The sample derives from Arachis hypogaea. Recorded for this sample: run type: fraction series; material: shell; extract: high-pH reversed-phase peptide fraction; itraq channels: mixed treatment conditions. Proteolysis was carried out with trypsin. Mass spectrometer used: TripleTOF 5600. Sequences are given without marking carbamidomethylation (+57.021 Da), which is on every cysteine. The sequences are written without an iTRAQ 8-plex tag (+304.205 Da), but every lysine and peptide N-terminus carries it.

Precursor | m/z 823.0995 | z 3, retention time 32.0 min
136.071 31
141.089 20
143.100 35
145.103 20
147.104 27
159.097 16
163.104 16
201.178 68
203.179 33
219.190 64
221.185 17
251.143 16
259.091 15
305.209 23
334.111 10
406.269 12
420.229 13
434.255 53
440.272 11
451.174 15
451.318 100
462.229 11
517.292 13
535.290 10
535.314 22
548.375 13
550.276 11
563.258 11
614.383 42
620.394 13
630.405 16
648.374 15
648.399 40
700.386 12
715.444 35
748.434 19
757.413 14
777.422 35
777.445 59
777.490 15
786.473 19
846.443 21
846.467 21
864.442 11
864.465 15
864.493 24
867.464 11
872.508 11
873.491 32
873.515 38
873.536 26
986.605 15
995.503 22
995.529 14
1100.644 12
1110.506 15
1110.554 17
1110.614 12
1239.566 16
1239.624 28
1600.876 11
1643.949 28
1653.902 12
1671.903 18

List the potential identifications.
ETIESMDEQNLSATYK
Confidence: confident, 99%

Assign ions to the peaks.
434.255 b1, 451.318 y1, 517.292 b2-H2O, 614.383 y2, 620.394 a3, 648.399 b3, 777.422 b4, 786.473 y4, 846.443 b5-H2O, 864.465 b5, 873.491 y5, 995.503 b6, 1100.644 y7, 1239.566 b8

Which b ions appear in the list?
b1, b3, b4, b5, b6 and b8.

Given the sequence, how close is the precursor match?
m/z (calc) = 823.0876; error = +14.5 ppm.

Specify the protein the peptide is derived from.
Bet v I/Major latex protein domain-containing protein (Ahy_A08g040421, A0A445BZ50), residues 72 to 87.